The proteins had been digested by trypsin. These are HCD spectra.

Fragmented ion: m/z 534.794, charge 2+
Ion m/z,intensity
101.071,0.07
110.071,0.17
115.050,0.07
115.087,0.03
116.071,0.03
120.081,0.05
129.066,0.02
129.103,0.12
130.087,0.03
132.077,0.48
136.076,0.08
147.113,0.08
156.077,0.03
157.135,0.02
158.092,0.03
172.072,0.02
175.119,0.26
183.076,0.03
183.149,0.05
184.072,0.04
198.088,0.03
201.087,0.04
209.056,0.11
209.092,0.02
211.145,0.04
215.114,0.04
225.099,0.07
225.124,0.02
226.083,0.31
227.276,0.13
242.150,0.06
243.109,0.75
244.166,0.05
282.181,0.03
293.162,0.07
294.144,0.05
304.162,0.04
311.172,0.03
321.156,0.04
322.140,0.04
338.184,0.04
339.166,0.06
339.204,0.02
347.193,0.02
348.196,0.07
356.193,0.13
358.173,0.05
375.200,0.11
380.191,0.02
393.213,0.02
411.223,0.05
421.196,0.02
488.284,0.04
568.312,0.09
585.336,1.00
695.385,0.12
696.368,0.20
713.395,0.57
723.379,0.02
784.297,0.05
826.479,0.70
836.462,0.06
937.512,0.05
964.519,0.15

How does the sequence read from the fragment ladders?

The precursor sits at m/z 534.794 with charge 2+, so the neutral mass is 1067.573 Da.

For the y series, read from the C-terminus and start from water plus a proton (19.018):
y1 175.119: +156.101 = R
y2 304.162: +129.043 = E
y3 375.200: +71.038 = A
y4 488.284: +113.084 = L/I
y5 585.336: +97.052 = P
y6 713.395: +128.059 = Q
y7 826.479: +113.084 = L/I
Difference between MH+ and the last y ion: 242.10 = a gap that may be N + Q (this step gives no order)

Starting from a proton (1.007), the b series reads from the N-terminus:
b2 243.109: +242.102 = a gap that may be N + Q (this step gives no order)
b3 356.193: +113.084 = L/I

Reading, N- to C-terminus: {242.102}LQPLAER (unresolved stretches are given as masses). L stands for leucine or isoleucine, which have the same mass.

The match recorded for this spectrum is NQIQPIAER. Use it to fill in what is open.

242.102 = NQ (calculated 242.102)
Total: 1067.572 Da calculated, 1067.573 Da from the precursor.

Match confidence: 0.99
Ion assignments:
175.119,y1+
304.162,y2+
375.200,y3+
488.284,y4+
585.336,y5+
713.395,y6+
826.479,y7+
243.109,b2+
356.193,b3+
158.092,y1-NH3+
358.173,y3-NH3+
568.312,y5-NH3+
695.385,y6-H2O+
696.368,y6-NH3+
348.196,y6-H2O++
937.512,y8-NH3+
225.099,b2-H2O+
226.083,b2-NH3+
338.184,b3-H2O+
339.166,b3-NH3+
215.114,a2+
183.076,int(AE-H2O)
183.149,int(PI-CO)
201.087,int(AE)
211.145,int(PI)
242.150,int(QI)
282.181,int(PIA)
339.204,int(IQP)
411.223,int(PIAE)
101.071,imm. Q